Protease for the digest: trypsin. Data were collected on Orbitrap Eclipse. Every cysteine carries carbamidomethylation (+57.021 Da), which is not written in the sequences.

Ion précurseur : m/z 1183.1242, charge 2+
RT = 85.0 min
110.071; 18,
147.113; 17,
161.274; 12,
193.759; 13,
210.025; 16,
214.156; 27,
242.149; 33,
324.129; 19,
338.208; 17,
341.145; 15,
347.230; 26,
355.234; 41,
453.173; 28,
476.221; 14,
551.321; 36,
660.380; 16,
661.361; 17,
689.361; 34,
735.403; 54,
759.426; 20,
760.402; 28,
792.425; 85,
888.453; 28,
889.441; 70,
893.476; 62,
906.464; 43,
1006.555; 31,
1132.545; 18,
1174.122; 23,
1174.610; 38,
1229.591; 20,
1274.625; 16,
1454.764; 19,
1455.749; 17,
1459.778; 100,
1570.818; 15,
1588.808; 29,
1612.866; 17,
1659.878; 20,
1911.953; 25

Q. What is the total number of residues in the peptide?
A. 22 residues in total.

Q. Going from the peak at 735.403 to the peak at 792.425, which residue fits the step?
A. The residue matching the gap of 57.022 is glycine (G), residue mass 57.021.

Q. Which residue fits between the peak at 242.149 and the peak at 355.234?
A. Delta = 113.085; match: leucine or isoleucine (L/I) (residue mass 113.084).

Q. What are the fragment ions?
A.
- 147.113: y1 +K
- 347.230: y3 +SI
- 735.403: y7
- 792.425: y8 +G
- 893.476: y9 +T
- 1006.555: y10 +L
- 1459.778: y14
- 1588.808: y15 +E
- 1659.878: y16 +A
- 1911.953: y18 +DH
- 242.149: b2 +QL
- 355.234: b3 +I
- 906.464: b8
- 1132.545: b10 +PE
- 1570.818: y15-H2O
- 338.208: b3-NH3
- 551.321: b5-H2O
- 689.361: b6-NH3
- 759.426: b7-H2O
- 760.402: b7-NH3
- 888.453: b8-H2O
- 889.441: b8-NH3
- 1229.591: b11-NH3
- 1454.764: b13-H2O
- 1455.749: b13-NH3
- 214.156: a2
- 1174.122: prec-H2O++
- 1174.610: prec-NH3++
- 324.129: int DHA
- 341.145: int PEN
- 453.173: int DHAE
- 110.071: H immonium

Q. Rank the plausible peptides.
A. QLIVDHAEPENILTGPGSFSIK
Assignment confidence: very strong, 99%
Alternative assignments: none found

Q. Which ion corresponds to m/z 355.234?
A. m/z 355.234 corresponds to b3, i.e. the first 3 residues (QLI), charge 1+.

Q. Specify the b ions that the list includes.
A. b2, b3, b8 and b10.

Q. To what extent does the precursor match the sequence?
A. The m/z calculates to 1183.1235, so the error is +0.6 ppm.